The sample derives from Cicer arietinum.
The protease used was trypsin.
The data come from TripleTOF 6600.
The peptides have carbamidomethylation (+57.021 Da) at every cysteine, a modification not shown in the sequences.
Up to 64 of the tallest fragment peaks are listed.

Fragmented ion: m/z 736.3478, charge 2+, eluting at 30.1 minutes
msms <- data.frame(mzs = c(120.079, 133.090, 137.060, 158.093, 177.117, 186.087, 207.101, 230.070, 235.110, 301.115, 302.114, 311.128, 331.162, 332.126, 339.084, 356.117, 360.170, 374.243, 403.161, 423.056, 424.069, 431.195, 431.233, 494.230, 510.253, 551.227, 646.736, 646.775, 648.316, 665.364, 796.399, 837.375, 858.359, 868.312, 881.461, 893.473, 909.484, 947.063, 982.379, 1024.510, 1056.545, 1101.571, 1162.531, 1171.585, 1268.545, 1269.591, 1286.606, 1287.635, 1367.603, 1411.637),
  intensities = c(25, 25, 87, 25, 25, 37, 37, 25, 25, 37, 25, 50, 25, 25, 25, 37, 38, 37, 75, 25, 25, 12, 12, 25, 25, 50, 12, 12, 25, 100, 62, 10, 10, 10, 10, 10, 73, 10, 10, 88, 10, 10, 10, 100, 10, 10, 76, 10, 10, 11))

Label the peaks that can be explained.
374.243 -> y3 +QVK; 665.364 -> y5 +YQ; 796.399 -> y6 +M; 909.484 -> y7 +L; 1024.510 -> y8 +D; 1171.585 -> y9 +F; 1286.606 -> y10 +D; 186.087 -> b2 +AN; 301.115 -> b3 +D; 1269.591 -> y10-NH3; 158.093 -> a2; 551.227 -> int. MYQQ; 120.079 -> Imm-F

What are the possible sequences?
ANDFDLMYQQVK 99%